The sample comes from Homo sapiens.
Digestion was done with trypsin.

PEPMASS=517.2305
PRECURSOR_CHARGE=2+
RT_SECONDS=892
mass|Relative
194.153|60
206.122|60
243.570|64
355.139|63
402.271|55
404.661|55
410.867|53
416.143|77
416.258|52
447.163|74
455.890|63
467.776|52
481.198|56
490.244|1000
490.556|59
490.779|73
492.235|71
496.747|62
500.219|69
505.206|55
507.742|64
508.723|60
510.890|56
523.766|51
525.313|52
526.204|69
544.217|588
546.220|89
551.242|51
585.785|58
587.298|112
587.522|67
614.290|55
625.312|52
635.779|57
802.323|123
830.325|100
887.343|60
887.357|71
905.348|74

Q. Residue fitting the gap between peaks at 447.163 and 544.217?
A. Here the gap is 97.054, a match for proline (P) with its residue mass of 97.053.

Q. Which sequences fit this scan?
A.
#1 ARFDPY[Phospho]GK, probability 95%

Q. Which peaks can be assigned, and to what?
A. 447.163 y3, 490.244 b4, 508.723 precursor-NH3²⁺, 526.204 y4-H2O, 544.217 y4, 587.298 b5, 830.325 b6, 887.343 b7

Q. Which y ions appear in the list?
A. y3 and y4.

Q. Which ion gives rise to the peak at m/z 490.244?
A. Ion b4 is the peak at m/z 490.244: the first 4 residues (ARFD), charge 1+.

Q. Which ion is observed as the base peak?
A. That peak, m/z 490.244, is b4: the first 4 residues (ARFD), charge 1+.

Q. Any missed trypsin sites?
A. The number of missed sites is 1: after R2.